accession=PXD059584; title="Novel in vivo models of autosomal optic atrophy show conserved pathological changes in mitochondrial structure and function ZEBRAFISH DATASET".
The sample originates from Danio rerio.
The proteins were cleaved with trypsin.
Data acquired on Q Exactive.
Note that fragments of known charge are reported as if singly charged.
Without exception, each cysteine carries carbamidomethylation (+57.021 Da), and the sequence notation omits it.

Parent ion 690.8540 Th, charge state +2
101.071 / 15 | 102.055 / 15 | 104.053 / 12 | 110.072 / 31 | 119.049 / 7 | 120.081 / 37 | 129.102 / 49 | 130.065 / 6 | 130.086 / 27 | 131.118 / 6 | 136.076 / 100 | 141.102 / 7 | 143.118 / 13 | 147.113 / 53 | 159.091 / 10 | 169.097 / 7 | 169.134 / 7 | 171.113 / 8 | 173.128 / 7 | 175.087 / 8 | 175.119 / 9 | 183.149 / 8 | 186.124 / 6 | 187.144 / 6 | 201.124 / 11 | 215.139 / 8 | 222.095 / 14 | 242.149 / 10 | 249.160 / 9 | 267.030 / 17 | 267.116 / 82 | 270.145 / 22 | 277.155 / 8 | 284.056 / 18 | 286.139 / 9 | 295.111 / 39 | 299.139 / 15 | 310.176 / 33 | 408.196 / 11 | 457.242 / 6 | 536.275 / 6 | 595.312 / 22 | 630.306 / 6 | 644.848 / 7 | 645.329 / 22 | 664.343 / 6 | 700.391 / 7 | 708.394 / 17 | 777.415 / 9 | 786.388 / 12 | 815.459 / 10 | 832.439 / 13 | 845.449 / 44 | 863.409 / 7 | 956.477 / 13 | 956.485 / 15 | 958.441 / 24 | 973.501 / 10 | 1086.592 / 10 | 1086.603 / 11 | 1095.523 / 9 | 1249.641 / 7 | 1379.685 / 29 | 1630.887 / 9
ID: MYLQHLGDIYK [very high, 99%]
Modified residues: none; Elemental formula: C64H97N15O17S; Precursor mass error: +1.9 ppm; Matched intensity: 62%; Species: Danio rerio; Stretches of unproven order: G7-D8
Assigned peaks: Q immonium 101.071, M immonium 104.053, H immonium 110.072, y1-H2O 129.102, y1-NH3 130.086, Y immonium 136.076, LG-CO internal 143.118, y1 147.113, LG internal 171.113, LQ internal 242.149, YL-CO internal 249.160, a2 267.116, YL internal 277.155, LGD internal 286.139, b2 295.111, y2 310.176, b3 408.196, b9²⁺ 536.275, y5 595.312, y6 708.394, b6 786.388, y7 845.449, y8-NH3 956.485, b8 958.441, y8 973.501, y9 1086.592, y10 1249.641